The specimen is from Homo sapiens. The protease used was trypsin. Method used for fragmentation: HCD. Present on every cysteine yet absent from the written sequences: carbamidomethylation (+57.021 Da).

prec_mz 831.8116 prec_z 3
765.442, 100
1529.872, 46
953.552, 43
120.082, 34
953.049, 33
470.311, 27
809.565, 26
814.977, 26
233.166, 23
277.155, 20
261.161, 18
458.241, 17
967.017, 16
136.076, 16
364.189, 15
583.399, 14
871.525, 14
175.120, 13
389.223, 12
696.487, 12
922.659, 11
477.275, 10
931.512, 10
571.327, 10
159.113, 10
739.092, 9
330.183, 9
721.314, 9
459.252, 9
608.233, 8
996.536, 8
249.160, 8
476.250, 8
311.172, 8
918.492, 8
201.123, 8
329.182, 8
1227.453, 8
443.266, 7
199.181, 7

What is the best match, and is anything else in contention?
FLQSIYLVPEEDHILIIPVVR
Probability correct: 0.99

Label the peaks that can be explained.
175.120: y1
470.311: y4
583.399: y5
696.487: y6
809.565: y7
922.659: y8
1529.872: y13
765.442: y13++
814.977: y14++
871.525: y15++
953.049: y16++
261.161: b2
389.223: b3
476.250: b4
458.241: b4-H2O
571.327: b5-H2O
233.166: a2
201.123: internal SI
249.160: internal IY-CO
277.155: internal IY
311.172: internal LQS-H2O
329.182: internal LQS
364.189: internal SIY
477.275: internal SIYL
608.233: internal PEEDH
721.314: internal PEEDHI
120.082: immonium F
136.076: immonium Y
953.552: y16++ isotope

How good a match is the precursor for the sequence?
Referenced to the computed m/z of 831.8087, the error is +3.5 ppm.